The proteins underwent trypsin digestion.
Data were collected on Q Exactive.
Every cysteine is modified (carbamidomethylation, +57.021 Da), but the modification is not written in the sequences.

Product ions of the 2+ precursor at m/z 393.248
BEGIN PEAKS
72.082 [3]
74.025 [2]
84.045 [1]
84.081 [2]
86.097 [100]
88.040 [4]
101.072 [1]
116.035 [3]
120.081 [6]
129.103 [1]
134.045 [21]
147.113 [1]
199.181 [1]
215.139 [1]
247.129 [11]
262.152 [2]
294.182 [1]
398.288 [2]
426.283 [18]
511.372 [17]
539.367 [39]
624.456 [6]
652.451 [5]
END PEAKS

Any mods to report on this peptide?
Negative.

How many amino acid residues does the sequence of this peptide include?
Peptide length = 7 residues.

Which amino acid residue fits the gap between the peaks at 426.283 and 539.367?
The spacing comes out at 113.084. That corresponds to leucine or isoleucine (L/I), residue mass 113.084.

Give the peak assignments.
- y1 +D, 134.045
- y2 +L, 247.129
- b4, 426.283
- b5 +I, 539.367
- b6 +L, 652.451
- y1-H2O, 116.035
- a4, 398.288
- a5, 511.372
- a6, 624.456
- imm. V, 72.082
- imm. L/I, 86.097
- imm. D, 88.040

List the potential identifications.
RIGVILD [0.98]

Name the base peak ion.
m/z 86.097 = imm. L/I; the immonium ion of leucine or isoleucine.

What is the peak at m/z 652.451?
Peak m/z 652.451 -> b6: the first 6 residues (RIGVIL), charge 1+.

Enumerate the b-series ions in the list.
b4, b5 and b6.